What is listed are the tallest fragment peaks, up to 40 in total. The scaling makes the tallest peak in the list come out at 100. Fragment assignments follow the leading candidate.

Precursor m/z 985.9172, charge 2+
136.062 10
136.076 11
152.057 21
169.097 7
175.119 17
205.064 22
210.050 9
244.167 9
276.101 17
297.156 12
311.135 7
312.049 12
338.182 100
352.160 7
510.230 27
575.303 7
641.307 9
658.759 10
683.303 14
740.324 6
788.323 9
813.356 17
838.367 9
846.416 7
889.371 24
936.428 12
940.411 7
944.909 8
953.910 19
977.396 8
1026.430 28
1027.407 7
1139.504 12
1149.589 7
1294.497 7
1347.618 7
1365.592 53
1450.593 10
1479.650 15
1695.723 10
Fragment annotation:
immonium Y 136.076
y1 175.119
b2 205.064
b3 276.101
y2 338.182
y4 510.230
y11(2+) 683.303
y12(2+) 740.324
y6 788.323
y7 889.371
p-64(2+) 953.910
p-17(2+) 977.396
y8 1026.430
y9 1139.504
y11-18 1347.618
y11 1365.592
y12 1479.650
y14 1695.723
Candidates:
1. M(+15.99)GASENPELHTYDGDYR	99%
Mods: oxidation on M1
Calculated monoisotopic mass: 1969.8112 Da
Error: +4.4 ppm
Cleavages seen: 11 of 16
Protein match: Probable NADH dehydrogenase [ubiquinone] 1 beta subcomplex subunit 2, mitochondrial (ndub-2, Q20412)
Order not shown by the fragments: M1-G2, S4-E5, P7-E8, Y12-D13, G14-D15

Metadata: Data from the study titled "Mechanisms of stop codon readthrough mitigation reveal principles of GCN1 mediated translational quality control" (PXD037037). Organisms in this study: Caenorhabditis elegans and Homo sapiens. Protein digestion was performed with trypsin. Peptides were fragmented with HCD and the spectra were recorded on Q Exactive HF.